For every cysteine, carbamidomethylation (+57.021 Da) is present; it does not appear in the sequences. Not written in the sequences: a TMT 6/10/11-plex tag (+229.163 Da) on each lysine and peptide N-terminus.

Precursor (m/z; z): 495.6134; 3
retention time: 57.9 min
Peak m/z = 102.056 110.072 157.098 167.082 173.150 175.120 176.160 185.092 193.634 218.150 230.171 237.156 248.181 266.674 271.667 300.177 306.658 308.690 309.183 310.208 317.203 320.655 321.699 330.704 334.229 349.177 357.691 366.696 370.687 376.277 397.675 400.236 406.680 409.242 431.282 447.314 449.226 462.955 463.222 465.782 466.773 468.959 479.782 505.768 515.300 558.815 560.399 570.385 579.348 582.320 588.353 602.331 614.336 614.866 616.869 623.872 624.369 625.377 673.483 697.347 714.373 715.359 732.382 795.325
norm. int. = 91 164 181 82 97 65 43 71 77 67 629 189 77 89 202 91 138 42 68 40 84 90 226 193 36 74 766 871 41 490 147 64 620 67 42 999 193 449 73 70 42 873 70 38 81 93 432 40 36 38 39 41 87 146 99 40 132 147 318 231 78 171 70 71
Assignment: SRS(+79.97)GDILAK, probability 98%
Mods: phosphorylation on S3
Chemical formula: C55[13C]8H112N15[15N]2O21P
Calculated monoisotopic mass: 1483.8165 Da
Matched intensity: 50%
Cleavages seen: 7 of 8
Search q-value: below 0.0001
Source protein: Proline-rich protein 5 (Prr5, Q812A5)
Measured neutral mass: 1483.818 Da
Residues whose order the peaks leave open: G4-D5
Fragment annotation: {"tag ion": 230.171, "b2++": 237.156, "b3-H3PO4++": 271.667, "b4-H3PO4++": 300.177, "b1": 317.203, "b3++": 320.655, "b5-H3PO4++": 357.691, "y1": 376.277, "b5-H2O++": 397.675, "b5++": 406.680, "y2": 447.314, "p-H3PO4+++": 462.955, "b6++": 463.222, "y3": 560.399, "y4": 673.483, "b5-H3PO4": 714.373, "b5-NH3": 795.325}

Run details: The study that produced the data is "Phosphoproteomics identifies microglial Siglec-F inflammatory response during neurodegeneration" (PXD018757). This sample is of Mus musculus origin. Sample conditions: method: TMT labelled, phosphopeptide enrichment, LC-MS/MS. Proteins were cut into peptides with trypsin. The fragments were produced by HCD.